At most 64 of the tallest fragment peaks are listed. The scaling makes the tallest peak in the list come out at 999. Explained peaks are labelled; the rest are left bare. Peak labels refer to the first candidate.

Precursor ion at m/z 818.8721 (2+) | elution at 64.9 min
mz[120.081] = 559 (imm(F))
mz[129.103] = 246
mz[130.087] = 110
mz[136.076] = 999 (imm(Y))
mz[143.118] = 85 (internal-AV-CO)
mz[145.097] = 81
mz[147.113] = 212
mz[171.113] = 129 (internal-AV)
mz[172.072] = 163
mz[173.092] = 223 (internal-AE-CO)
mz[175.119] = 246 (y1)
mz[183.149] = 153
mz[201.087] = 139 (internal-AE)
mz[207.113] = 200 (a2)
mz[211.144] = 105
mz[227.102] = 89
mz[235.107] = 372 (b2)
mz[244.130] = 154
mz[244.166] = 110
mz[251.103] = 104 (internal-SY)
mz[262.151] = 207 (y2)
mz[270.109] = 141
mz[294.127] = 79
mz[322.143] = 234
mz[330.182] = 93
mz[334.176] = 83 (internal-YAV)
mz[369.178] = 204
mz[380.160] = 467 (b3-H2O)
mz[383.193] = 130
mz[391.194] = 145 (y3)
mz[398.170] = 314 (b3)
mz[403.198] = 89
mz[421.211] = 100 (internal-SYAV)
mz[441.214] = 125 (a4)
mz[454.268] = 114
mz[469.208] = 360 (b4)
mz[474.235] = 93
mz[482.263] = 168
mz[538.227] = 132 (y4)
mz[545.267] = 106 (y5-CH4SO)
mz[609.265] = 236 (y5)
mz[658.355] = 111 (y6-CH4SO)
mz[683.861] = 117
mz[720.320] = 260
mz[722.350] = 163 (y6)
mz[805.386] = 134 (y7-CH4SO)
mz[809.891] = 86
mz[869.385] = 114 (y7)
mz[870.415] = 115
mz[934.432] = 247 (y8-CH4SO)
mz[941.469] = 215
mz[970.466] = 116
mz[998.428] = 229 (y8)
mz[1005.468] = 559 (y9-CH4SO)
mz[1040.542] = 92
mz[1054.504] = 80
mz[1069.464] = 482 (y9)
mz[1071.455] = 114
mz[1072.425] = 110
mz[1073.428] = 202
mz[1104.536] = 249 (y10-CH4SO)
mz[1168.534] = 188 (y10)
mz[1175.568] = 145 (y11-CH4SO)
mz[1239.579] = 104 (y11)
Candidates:
1. FSYAVAEM[Oxidation]IAM[Oxidation]ESR (confidence 99%)
Formula: C70H109N17O24S2
Calculated monoisotopic mass: 1635.7273 Da
Error: +1.4 ppm
Cleavages seen: 12 of 13
Precursor neutral mass: 1635.730 Da

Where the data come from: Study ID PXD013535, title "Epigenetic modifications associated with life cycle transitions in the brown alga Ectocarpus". The material is from Ectocarpus siliculosus. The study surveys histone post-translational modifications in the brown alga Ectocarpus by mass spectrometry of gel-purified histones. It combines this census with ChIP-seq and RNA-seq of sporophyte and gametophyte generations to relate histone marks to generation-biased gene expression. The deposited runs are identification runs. Proteins were cut into peptides with trypsin. Tandem mass spectra were obtained on Q Exactive HF-X by means of HCD fragmentation.